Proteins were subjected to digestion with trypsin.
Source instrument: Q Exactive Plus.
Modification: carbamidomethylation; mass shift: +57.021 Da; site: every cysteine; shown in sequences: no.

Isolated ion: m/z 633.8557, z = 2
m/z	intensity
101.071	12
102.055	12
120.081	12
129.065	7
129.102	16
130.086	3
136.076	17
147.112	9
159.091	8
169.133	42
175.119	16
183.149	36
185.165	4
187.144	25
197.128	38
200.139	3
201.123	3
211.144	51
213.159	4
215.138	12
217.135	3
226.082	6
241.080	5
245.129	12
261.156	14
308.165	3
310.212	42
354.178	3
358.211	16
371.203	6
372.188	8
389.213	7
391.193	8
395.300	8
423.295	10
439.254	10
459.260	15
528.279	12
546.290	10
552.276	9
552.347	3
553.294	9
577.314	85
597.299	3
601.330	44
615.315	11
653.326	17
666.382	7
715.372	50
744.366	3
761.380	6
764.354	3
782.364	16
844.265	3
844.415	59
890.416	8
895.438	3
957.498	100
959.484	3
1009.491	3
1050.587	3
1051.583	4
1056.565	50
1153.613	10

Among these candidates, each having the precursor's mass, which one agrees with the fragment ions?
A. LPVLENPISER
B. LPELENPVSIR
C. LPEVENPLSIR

A: LPVLENPISER.

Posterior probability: 0.99
Fragment assignments:
  102.055 E immonium
  169.133 internal-PV-CO
  175.119 y1
  183.149 a2
  185.165 internal-VL-CO
  197.128 internal-PV
  201.123 internal-IS
  211.144 b2
  213.159 internal-VL
  310.212 b3
  391.193 y3
  395.300 a4
  423.295 b4
  439.254 internal-PVLE
  553.294 internal-PVLEN
  577.314 y10^2+
  601.330 y5
  666.382 b6
  715.372 y6
  844.415 y7
  957.498 y8
  1056.565 y9
  1153.613 y10